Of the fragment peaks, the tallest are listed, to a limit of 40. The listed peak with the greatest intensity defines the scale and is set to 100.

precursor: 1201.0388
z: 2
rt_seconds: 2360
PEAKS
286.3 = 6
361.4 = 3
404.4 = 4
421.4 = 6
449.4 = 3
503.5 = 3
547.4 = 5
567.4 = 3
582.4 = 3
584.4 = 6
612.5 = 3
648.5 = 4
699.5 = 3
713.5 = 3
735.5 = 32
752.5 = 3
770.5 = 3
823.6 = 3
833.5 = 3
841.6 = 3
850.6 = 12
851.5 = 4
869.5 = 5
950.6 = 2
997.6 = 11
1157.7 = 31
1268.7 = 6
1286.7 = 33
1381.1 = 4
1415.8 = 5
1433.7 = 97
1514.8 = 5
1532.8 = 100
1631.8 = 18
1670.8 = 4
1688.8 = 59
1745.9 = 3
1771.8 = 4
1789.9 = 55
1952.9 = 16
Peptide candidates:
1. GLDYYTGVVFEC(+57.02)FDSTGEVSR	0.99
Elemental formula: C106H153N25O37S; Monoisotopic mass: 2400.0580 Da; Explained intensity: 95%; Cleavages seen: 15 of 20; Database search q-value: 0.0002; Precursor neutral mass: 2400.063 Da; Order taken from the database: G1-D3, G17-E18, V19-R21
Explained peaks: 286.3: b3, 361.4: y3, 421.4: a4, 449.4: b4, 547.4: y5, 584.4: a5, 612.5: b5, 648.5: y6, 713.5: b6, 735.5: y7, 752.5: b7-H2O, 770.5: b7, 833.5: y8-NH3, 841.6: a8, 850.6: y8, 869.5: b8, 950.6: b9-H2O, 997.6: y9, 1157.7: y10, 1268.7: y11-H2O, 1286.7: y11, 1415.8: y12-H2O, 1433.7: y12, 1514.8: y13-H2O, 1532.8: y13, 1631.8: y14, 1670.8: y15-H2O, 1688.8: y15, 1771.8: y16-H2O, 1789.9: y16, 1952.9: y17

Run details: Proteins were proteolysed with trypsin. Instrument | Orbitrap Fusion Lumos. The fragment scans are low resolution (about ±0.5 m/z).